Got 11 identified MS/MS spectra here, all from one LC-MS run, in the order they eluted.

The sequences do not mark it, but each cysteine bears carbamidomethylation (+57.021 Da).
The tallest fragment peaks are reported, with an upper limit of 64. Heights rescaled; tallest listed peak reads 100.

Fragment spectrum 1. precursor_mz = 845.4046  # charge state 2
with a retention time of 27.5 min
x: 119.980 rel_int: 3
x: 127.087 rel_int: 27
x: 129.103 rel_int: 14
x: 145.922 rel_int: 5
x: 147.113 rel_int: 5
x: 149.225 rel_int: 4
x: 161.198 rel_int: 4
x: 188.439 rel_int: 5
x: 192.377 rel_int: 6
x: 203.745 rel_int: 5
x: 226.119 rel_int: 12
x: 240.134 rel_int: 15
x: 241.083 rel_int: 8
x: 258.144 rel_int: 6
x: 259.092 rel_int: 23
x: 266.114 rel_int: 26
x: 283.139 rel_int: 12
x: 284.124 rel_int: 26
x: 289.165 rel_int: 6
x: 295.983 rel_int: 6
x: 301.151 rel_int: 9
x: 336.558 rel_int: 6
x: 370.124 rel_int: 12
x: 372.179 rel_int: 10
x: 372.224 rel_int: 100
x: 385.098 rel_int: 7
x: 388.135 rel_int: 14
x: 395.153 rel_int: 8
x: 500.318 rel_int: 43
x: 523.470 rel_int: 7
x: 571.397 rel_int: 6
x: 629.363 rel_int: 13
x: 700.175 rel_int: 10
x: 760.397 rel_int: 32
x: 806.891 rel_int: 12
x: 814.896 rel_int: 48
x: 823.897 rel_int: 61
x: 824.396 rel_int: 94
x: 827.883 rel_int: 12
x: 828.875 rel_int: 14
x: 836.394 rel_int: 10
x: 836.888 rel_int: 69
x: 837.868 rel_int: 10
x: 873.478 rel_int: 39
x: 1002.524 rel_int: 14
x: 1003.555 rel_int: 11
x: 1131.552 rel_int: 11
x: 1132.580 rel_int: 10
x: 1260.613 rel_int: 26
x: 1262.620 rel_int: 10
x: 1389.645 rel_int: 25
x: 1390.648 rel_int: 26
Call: (carb)-EKEEEELMEKPQK [99%]
Calculated monoisotopic mass: 1688.7927 Da
Annotation: 129.103: y1-18; 147.113: y1; 226.119: PQ internal; 241.083: EE-18 internal; 258.144: y2-17; 259.092: EE internal; 283.139: b2-18; 284.124: b2-17; 301.151: b2; 370.124: EEE-18 internal; 372.224: y3; 388.135: EEE internal; 500.318: y4; 629.363: y5; 760.397: y6; 836.394: precursor-18(2+); 836.888: precursor-17(2+); 873.478: y7; 1002.524: y8; 1131.552: y9; 1260.613: y10; 1389.645: y11; 1390.648: y11+i

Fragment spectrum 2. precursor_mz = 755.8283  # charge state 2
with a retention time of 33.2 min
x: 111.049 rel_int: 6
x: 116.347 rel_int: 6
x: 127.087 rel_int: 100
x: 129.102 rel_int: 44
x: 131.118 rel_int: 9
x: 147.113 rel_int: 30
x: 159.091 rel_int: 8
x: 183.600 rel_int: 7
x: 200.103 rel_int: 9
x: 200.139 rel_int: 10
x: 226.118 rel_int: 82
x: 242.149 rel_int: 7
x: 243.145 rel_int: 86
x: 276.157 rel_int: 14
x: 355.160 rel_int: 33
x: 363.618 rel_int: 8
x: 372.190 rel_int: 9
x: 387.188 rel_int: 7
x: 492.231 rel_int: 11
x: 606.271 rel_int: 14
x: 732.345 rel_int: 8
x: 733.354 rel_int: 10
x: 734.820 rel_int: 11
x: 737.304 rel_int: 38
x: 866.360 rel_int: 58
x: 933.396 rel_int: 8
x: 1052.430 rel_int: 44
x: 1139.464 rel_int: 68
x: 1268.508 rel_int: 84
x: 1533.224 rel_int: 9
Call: (carb)-AKESWEMNSEEK [99%]
Calculated monoisotopic mass: 1509.6406 Da
Annotation: 129.102: y1-18; 147.113: y1; 159.091: imm W; 226.118: b2-17; 243.145: b2; 276.157: y2; 355.160: b3-17; 372.190: b3; 387.188: y3-18; 492.231: y4; 606.271: y5; 737.304: y6; 866.360: y7; 1052.430: y8; 1139.464: y9; 1268.508: y10

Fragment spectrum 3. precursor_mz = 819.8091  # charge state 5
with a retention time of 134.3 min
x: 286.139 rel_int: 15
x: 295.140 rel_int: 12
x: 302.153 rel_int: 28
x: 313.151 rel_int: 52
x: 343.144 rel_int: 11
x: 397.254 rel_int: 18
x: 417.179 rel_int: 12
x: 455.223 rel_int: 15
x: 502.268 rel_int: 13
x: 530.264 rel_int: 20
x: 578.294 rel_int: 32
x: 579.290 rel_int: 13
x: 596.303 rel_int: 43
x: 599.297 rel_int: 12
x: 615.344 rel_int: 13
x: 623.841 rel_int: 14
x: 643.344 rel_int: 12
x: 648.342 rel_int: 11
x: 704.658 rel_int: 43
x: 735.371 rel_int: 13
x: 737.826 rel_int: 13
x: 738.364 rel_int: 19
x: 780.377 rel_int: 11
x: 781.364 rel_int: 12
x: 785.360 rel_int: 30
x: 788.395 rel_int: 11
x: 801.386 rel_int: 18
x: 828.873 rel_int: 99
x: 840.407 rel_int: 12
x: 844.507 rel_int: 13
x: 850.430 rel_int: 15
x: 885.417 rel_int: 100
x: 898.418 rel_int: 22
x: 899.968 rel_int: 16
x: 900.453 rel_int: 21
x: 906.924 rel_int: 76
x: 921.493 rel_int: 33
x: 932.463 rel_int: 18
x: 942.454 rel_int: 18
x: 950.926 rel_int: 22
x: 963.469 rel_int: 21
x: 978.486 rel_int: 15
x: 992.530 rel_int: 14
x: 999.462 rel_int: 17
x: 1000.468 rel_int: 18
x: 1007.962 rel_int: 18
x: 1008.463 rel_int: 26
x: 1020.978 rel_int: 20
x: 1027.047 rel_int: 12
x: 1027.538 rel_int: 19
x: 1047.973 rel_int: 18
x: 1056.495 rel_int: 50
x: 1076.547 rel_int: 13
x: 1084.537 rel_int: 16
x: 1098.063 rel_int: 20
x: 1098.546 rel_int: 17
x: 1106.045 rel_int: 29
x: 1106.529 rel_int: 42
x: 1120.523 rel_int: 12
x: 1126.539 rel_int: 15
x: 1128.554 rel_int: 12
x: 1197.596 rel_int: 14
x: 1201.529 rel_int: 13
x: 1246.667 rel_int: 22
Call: (carb)-AAPQSPSVPKKPGPPVLSSDPNMLSNEEAGHHFEQMLK [90%]
Calculated monoisotopic mass: 4093.9990 Da
Annotation: 295.140: PQS-18 internal; 313.151: PQS internal; 343.144: PNM internal; 502.268: y4-17; 596.303: PQSPSV internal; 599.297: y10(2+); 648.342: y5; 704.658: y18(3+); 785.360: y13(2+); 828.873: y14(2+); 885.417: y15(2+); 932.463: y7; 950.926: y16(2+); 992.530: b20(2+); 999.462: y17-17(2+); 1007.962: y17(2+); 1008.463: y17(2+)+i; 1047.973: y18-17(2+); 1056.495: y18(2+); 1098.063: b22(2+); 1126.539: y9; 1197.596: y10

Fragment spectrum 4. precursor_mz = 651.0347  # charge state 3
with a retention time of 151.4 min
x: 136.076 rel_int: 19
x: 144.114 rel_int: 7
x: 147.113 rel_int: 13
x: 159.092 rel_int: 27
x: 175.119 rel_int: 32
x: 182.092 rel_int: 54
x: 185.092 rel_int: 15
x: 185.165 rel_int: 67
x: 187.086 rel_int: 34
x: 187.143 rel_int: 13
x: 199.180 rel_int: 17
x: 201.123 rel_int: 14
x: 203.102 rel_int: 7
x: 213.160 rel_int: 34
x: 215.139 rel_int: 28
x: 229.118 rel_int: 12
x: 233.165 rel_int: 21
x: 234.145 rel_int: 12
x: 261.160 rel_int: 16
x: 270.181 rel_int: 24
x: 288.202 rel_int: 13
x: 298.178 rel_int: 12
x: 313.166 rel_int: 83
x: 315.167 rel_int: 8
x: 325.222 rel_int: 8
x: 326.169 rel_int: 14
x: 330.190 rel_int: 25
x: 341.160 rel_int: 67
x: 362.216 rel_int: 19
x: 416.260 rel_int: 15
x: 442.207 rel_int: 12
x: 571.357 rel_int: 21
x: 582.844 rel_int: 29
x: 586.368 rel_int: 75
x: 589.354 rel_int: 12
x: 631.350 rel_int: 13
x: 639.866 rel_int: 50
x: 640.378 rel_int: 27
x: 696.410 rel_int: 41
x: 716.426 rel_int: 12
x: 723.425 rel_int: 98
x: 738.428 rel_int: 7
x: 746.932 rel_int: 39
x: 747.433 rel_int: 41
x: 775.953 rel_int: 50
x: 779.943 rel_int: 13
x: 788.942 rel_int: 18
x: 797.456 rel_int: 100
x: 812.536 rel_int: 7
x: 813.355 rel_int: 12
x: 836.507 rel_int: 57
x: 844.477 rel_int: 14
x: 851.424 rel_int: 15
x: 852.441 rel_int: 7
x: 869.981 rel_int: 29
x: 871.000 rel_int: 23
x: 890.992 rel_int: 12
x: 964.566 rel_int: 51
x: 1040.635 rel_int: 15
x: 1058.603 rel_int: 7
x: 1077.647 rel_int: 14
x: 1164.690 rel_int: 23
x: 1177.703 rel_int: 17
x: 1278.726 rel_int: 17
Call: (carb)-KWTTLNSLQLHGLQLR [99%]
Calculated monoisotopic mass: 1950.0799 Da
Annotation: 144.114: a1; 159.092: imm W; 175.119: y1; 185.092: TT-18 internal; 187.143: TL-28 internal; 201.123: SL internal; 203.102: TT internal; 215.139: TL internal; 288.202: y2; 315.167: LNS internal; 330.190: a2; 341.160: b2-17; 362.216: y6(2+); 416.260: y3; 442.207: b3-17; 582.844: y10(2+); 586.368: y5; 631.350: y11-17(2+); 639.866: y11(2+); 696.410: y12(2+); 723.425: y6; 746.932: y13(2+); 747.433: y13(2+)+i; 788.942: y14-17(2+); 797.456: y14(2+); 836.507: y7; 964.566: y8; 1077.647: y9; 1164.690: y10; 1278.726: y11

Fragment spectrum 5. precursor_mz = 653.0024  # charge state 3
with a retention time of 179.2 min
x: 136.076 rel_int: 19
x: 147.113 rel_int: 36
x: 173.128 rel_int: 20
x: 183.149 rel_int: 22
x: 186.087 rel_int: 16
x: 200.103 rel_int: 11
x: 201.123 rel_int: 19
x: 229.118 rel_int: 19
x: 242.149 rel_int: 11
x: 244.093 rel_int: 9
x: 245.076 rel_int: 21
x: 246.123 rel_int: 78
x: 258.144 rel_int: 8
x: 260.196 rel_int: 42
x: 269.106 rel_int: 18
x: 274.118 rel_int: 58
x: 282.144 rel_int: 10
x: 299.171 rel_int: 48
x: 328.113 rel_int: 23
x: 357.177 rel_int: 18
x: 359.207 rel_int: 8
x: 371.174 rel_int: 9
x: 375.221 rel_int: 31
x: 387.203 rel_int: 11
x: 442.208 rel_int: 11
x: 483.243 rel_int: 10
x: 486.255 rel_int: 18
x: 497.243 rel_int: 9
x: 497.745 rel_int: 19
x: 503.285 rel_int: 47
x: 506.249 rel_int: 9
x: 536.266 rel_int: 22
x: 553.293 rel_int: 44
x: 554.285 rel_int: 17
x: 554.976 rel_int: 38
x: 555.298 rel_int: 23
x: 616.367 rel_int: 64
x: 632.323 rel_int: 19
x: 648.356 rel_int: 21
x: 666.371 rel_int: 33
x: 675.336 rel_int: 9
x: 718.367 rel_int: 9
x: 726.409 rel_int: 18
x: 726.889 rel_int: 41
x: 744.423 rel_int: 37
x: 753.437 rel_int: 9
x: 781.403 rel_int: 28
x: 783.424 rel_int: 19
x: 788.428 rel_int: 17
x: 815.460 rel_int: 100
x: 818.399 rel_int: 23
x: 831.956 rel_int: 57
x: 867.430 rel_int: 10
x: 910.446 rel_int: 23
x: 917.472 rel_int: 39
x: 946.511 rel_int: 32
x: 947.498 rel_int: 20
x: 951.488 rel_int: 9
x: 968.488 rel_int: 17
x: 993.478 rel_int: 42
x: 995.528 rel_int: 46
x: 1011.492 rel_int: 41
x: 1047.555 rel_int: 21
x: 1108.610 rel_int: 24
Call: (carb)-HMKIIDETMAQLQDLK [85%] / HMK(carb)IIDETMAQLQDLK [15%]
Calculated monoisotopic mass: 1955.9809 Da
Annotation for the leading candidate: 147.113: y1; 200.103: AQ internal; 201.123: ID-28 internal; 229.118: ID internal; 242.149: QL internal; 244.093: QD internal; 245.076: DE internal; 260.196: y2; 357.177: LQD internal; 375.221: y3; 486.255: y4-17; 497.243: b8-18(2+); 497.745: b8-17(2+); 503.285: y4; 506.249: b8(2+); 536.266: b4-17; 553.293: b4; 616.367: y5; 648.356: b5-18; 666.371: b5; 726.409: y6-18; 744.423: y6; 781.403: b6; 815.460: y7; 910.446: b7; 946.511: y8; 993.478: b8-18; 1011.492: b8; 1047.555: y9

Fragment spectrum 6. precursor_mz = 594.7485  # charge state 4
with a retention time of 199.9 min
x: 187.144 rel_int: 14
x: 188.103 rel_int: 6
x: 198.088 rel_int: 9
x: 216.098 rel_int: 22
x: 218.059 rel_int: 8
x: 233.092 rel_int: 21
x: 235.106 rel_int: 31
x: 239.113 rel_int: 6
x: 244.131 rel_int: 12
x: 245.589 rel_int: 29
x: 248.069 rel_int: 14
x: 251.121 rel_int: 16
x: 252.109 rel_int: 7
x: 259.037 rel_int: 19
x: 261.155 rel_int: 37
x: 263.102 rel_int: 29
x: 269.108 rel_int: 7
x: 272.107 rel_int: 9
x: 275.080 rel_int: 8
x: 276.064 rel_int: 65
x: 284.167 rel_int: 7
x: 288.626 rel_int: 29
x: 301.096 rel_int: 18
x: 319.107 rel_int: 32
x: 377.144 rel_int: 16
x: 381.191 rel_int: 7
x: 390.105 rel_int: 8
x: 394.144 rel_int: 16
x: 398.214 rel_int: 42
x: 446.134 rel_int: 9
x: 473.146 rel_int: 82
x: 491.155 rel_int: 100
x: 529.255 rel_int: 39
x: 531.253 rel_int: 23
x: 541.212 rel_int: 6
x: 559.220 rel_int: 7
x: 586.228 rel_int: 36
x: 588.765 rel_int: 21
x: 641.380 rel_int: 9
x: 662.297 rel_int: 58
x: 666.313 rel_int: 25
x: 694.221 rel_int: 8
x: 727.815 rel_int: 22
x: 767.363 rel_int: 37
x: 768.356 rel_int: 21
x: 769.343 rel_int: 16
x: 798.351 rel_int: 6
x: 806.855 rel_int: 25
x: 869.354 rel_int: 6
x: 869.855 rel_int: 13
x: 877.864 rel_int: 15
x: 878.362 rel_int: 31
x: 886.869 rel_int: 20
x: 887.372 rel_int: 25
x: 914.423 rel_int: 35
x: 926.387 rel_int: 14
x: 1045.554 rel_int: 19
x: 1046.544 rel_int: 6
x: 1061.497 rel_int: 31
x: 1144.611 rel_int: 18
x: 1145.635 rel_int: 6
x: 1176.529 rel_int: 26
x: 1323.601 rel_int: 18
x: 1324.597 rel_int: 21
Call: DCNTICGTMFDFFTHMHNK [99%]
Calculated monoisotopic mass: 2374.9592 Da
Annotation: 188.103: NT-28 internal; 198.088: NT-18 internal; 216.098: NT internal; 218.059: CG internal; 235.106: FD-28 internal; 239.113: TH internal; 244.131: y2-17; 248.069: a2; 252.109: HN internal; 261.155: y2; 263.102: FD internal; 269.108: HM internal; 275.080: CN internal; 276.064: b2; 301.096: CGT-18 internal; 319.107: CGT internal; 381.191: y3-17; 390.105: b3; 394.144: MFD internal; 398.214: y3; 473.146: b4-18; 491.155: b4; 529.255: y4; 531.253: y8(2+); 541.212: MFDF internal; 586.228: b5-18; 588.765: y9(2+); 662.297: y10(2+); 666.313: y5; 727.815: y11(2+); 767.363: y6; 769.343: y12-18(2+); 806.855: y13(2+); 877.864: y14-18(2+); 878.362: y14-17(2+); 886.869: y14(2+); 887.372: y14(2+)+i; 914.423: y7; 1061.497: y8; 1176.529: y9; 1323.601: y10; 1324.597: y10+i

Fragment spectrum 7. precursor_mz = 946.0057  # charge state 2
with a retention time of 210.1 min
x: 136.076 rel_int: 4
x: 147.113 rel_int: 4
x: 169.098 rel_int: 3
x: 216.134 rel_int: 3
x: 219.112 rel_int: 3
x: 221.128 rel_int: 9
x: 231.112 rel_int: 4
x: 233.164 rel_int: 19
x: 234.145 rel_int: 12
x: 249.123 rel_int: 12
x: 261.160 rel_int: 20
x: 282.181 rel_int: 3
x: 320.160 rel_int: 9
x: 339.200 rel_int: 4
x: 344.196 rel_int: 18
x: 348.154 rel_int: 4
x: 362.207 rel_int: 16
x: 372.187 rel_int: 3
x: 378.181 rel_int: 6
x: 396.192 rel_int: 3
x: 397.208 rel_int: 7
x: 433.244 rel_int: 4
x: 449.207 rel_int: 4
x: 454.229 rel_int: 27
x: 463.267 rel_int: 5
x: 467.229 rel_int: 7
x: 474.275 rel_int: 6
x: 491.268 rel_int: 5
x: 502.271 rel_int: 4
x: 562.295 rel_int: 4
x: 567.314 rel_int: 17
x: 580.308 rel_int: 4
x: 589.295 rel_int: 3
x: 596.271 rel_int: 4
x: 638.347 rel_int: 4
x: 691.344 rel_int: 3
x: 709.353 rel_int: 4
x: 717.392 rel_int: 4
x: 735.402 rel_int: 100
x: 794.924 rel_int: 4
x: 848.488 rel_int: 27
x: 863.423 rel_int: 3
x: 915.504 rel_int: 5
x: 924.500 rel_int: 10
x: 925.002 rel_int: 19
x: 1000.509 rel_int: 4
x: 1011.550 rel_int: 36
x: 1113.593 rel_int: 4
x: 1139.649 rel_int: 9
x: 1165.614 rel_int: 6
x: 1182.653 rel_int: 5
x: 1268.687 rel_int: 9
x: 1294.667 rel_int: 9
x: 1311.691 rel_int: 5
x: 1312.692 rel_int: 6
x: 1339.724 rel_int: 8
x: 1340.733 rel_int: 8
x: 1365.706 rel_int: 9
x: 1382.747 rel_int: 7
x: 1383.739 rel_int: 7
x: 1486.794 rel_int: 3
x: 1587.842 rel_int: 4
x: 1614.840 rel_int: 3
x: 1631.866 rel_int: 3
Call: IFTFAEK(carb)YLPALGYSK [99%]
Calculated monoisotopic mass: 1889.9927 Da
Annotation: 136.076: imm Y; 147.113: y1; 169.098: PA internal; 216.134: y2-18; 219.112: FA internal; 221.128: FT-28 internal; 231.112: FT-18 internal; 233.164: a2; 234.145: y2; 249.123: FT internal; 261.160: b2; 282.181: LPA internal; 320.160: TFA internal; 339.200: PALG internal; 344.196: b3-18; 348.154: FAE internal; 362.207: b3; 372.187: AEK(carb) internal; 378.181: FTF-18 internal; 396.192: FTF internal; 397.208: y3; 454.229: y4; 467.229: FTFA internal; 491.268: b4-18; 567.314: y5; 580.308: b5; 589.295: PALGYS internal; 638.347: y6; 691.344: b6-18; 709.353: b6; 717.392: y7-18; 735.402: y7; 848.488: y8; 863.423: b7-17; 1011.550: y9; 1165.614: y10-17; 1182.653: y10; 1294.667: y11-17; 1311.691: y11; 1312.692: y11+i; 1365.706: y12-17

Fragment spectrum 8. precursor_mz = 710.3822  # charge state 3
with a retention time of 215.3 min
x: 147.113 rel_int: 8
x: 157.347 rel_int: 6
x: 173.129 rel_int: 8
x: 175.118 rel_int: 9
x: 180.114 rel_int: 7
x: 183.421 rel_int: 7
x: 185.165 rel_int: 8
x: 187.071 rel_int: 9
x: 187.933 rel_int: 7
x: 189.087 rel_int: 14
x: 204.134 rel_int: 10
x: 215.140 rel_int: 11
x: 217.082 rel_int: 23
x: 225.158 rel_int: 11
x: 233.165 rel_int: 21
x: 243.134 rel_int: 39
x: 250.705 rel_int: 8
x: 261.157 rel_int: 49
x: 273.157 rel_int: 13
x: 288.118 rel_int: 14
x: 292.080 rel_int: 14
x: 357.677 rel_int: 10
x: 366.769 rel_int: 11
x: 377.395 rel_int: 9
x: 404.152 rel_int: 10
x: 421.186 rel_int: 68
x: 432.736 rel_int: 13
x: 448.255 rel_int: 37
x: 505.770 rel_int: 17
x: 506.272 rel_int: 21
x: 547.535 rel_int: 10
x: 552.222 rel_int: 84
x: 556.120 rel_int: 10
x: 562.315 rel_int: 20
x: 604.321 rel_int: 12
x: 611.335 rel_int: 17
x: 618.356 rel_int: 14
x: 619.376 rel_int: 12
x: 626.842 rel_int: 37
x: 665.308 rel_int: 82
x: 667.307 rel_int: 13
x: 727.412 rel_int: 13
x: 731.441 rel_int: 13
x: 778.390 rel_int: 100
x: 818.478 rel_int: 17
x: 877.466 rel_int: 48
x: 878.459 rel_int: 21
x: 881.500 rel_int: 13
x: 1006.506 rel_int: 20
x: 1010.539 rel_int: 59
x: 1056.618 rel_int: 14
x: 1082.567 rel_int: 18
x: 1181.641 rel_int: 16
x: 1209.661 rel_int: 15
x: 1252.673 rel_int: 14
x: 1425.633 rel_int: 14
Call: (carb)-FLVHNVKELEVLLMCNK [98%]
Calculated monoisotopic mass: 2128.1173 Da
Annotation: 147.113: y1; 215.140: EL-28 internal; 243.134: EL internal; 261.157: y2; 292.080: MC internal; 404.152: y3-17; 421.186: y3; 432.736: b7-17(2+); 505.770: b8(2+); 506.272: b8(2+)+i; 552.222: y4; 562.315: b9(2+); 626.842: b10(2+); 665.308: y5; 778.390: y6; 877.466: y7; 881.500: b7; 1006.506: y8; 1010.539: b8; 1252.673: b10

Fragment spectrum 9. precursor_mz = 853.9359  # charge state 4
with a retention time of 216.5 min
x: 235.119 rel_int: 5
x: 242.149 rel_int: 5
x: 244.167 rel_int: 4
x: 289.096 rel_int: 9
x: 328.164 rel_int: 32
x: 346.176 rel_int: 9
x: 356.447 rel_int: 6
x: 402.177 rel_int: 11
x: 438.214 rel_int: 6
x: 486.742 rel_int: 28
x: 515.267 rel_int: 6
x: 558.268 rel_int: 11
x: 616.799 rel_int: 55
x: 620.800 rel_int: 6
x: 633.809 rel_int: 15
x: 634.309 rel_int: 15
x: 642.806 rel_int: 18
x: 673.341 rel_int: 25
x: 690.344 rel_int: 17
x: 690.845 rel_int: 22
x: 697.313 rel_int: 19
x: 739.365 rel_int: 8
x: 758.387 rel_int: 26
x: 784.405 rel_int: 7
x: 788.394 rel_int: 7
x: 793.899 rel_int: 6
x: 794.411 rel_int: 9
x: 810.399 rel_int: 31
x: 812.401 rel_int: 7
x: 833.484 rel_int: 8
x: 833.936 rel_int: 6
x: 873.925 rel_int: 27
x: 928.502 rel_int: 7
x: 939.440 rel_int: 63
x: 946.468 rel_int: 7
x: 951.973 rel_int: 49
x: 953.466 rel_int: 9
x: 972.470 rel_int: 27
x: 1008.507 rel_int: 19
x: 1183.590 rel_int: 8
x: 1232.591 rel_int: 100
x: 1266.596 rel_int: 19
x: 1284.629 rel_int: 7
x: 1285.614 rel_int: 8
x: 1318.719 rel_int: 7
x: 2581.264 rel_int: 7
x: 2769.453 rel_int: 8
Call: DTTHLEIEPFTLLGVCAGLIPYPHHNQSPR [90%]
Calculated monoisotopic mass: 3411.7034 Da
Annotation: 235.119: PH internal; 242.149: AGL internal; 289.096: CAG internal; 328.164: PFT-18 internal; 346.176: PFT internal; 402.177: CAGL internal; 438.214: y7(2+); 486.742: y8(2+); 616.799: y10(2+); 633.809: b11-18(2+); 634.309: b11-18(2+)+i; 642.806: b11(2+); 673.341: y11(2+); 690.344: b12-18(2+); 690.845: b12-18(2+)+i; 697.313: b6; 758.387: y13(2+); 784.405: b14(2+); 810.399: b7; 833.936: b15(2+); 873.925: y15(2+); 939.440: b8; 951.973: y17(2+); 972.470: y8; 1008.507: y18(2+); 1232.591: y10; 1266.596: b11-18

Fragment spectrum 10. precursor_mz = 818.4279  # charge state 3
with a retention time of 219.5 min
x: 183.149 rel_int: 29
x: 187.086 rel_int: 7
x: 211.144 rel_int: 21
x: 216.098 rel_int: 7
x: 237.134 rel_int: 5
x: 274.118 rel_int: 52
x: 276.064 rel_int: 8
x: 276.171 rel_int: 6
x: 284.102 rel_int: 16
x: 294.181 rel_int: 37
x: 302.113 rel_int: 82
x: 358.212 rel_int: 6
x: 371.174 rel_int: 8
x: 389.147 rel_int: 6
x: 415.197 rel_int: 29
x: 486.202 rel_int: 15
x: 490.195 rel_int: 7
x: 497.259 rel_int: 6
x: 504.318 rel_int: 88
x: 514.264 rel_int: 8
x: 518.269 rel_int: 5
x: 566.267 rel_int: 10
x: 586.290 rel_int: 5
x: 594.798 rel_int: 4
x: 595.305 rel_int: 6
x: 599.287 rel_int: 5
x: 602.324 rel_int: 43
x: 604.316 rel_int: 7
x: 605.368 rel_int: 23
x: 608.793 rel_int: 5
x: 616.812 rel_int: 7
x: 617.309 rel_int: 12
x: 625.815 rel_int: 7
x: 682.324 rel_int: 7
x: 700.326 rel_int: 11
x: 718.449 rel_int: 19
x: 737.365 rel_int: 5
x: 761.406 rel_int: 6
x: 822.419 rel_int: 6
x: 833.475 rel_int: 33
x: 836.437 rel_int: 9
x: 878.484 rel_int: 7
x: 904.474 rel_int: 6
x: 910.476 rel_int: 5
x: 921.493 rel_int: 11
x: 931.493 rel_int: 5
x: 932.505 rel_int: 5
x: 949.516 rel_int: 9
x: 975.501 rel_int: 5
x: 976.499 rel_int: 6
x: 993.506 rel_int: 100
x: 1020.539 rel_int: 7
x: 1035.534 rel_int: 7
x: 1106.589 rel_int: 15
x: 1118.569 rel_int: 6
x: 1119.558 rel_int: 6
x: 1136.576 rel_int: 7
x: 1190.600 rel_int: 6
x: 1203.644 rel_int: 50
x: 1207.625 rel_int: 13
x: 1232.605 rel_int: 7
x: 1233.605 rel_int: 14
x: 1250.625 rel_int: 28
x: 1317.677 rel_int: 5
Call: DWIVK(carb)HVNTNPLCDLTPIFK [99%]
Calculated monoisotopic mass: 2452.2573 Da
Annotation: 183.149: PL-28 internal; 211.144: PL internal; 216.098: NT internal; 237.134: HV internal; 274.118: a2; 276.064: CD internal; 276.171: y2-18; 284.102: b2-18; 294.181: y2; 302.113: b2; 358.212: PIF internal; 371.174: PLC internal; 389.147: LCD internal; 415.197: b3; 486.202: PLCD internal; 490.195: CDLT internal; 497.259: y8(2+); 504.318: y4; 514.264: b4; 518.269: b8(2+); 599.287: PLCDL internal; 602.324: y10(2+); 605.368: y5; 616.812: b10-18(2+); 617.309: b10-17(2+); 625.815: b10(2+); 718.449: y6; 822.419: b6; 833.475: y7; 904.474: b7-17; 921.493: b7; 975.501: y8-18; 976.499: y8-18+i; 993.506: y8; 1035.534: b8; 1106.589: y9; 1118.569: b9-18; 1119.558: b9-17; 1136.576: b9; 1203.644: y10; 1232.605: b10-18; 1233.605: b10-17; 1250.625: b10; 1317.677: y11

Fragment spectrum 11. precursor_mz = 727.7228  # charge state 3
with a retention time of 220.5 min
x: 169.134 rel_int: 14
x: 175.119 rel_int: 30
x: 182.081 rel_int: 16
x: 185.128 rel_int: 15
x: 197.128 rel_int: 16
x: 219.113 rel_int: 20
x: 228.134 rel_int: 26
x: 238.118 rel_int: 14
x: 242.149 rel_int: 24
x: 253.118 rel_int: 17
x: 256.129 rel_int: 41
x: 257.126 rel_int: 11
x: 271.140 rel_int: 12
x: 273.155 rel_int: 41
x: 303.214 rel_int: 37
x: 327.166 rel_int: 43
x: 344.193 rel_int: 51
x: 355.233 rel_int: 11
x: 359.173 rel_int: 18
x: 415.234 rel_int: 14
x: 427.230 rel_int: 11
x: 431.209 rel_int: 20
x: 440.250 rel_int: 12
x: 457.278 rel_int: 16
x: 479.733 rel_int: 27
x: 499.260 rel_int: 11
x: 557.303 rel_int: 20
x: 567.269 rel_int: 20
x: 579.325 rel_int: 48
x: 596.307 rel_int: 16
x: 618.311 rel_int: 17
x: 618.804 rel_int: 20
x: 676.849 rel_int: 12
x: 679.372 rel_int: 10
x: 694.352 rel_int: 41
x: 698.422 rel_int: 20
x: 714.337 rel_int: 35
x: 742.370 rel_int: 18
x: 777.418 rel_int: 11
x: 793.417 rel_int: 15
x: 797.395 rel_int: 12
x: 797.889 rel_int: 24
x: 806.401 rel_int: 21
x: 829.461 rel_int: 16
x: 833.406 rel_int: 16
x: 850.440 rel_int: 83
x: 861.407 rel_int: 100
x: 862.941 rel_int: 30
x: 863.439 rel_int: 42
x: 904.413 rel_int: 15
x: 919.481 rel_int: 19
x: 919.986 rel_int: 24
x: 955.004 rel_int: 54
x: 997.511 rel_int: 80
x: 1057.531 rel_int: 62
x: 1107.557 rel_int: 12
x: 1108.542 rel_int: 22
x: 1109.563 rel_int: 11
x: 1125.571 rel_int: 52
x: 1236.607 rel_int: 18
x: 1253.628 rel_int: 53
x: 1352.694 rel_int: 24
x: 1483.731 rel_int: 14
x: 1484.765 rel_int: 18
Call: (carb)-TKALLQMVQQFGVDFEKR [99%]
Calculated monoisotopic mass: 2180.1412 Da
Annotation: 175.119: y1; 185.128: AL internal; 228.134: VQ internal; 242.149: LQ internal; 256.129: b2-17; 257.126: QQ internal; 273.155: b2; 303.214: y2; 327.166: b3-17; 344.193: b3; 355.233: LLQ internal; 359.173: QMV internal; 415.234: b7(2+); 440.250: b4-17; 457.278: b4; 499.260: y8(2+); 579.325: y4; 618.311: y10-18(2+); 618.804: y10-17(2+); 676.849: y11(2+); 694.352: y5; 698.422: b6; 742.370: y12(2+); 793.417: y6; 797.395: y13-18(2+); 797.889: y13-17(2+); 806.401: y13(2+); 829.461: b7; 833.406: y7-17; 850.440: y7; 862.941: y14(2+); 863.439: y14(2+)+i; 919.481: y15(2+); 919.986: y15(2+)+i; 955.004: y16(2+); 997.511: y8; 1107.557: y9-18; 1108.542: y9-17; 1125.571: y9; 1236.607: y10-17; 1253.628: y10; 1352.694: y11; 1483.731: y12

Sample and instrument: The sample material stems from Homo sapiens. Peptides were generated by digestion with trypsin. Fragmentation used: HCD.